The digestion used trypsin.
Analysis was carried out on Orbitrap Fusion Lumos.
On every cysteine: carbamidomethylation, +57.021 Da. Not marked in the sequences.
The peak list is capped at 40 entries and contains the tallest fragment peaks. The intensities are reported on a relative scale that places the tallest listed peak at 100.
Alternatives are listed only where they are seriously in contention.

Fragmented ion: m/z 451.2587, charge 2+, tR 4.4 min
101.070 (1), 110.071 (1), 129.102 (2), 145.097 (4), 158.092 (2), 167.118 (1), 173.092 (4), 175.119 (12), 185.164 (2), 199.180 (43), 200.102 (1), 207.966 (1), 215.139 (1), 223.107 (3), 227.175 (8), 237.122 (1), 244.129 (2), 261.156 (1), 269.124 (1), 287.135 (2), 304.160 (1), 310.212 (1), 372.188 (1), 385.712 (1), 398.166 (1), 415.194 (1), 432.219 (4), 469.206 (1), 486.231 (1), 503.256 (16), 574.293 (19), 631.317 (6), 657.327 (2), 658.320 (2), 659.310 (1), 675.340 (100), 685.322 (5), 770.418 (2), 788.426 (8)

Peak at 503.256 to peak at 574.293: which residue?
The gap equals 71.037 and corresponds to alanine (A), which has a residue mass of 71.037.

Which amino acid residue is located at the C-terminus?
Residue: arginine (R).

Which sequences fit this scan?
LITAAQER
Confidence: 98%

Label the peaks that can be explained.
101.070	immonium Q
145.097	TA-CO internal
158.092	y1-NH3
173.092	TA internal
175.119	y1
199.180	a2
200.102	AQ internal
215.139	IT internal
227.175	b2
244.129	TAA internal
287.135	y2-NH3
304.160	y2
310.212	b3-H2O
372.188	TAAQ internal
385.712	y7-H2O²⁺
415.194	y3-NH3
432.219	y3
486.231	y4-NH3
503.256	y4
574.293	y5
657.327	y6-H2O
658.320	y6-NH3
675.340	y6
770.418	y7-H2O
788.426	y7

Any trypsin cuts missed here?
None were missed.

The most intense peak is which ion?
The ion observed at m/z 675.340 is y6. It represents the last 6 residues (TAAQER), charge 1+.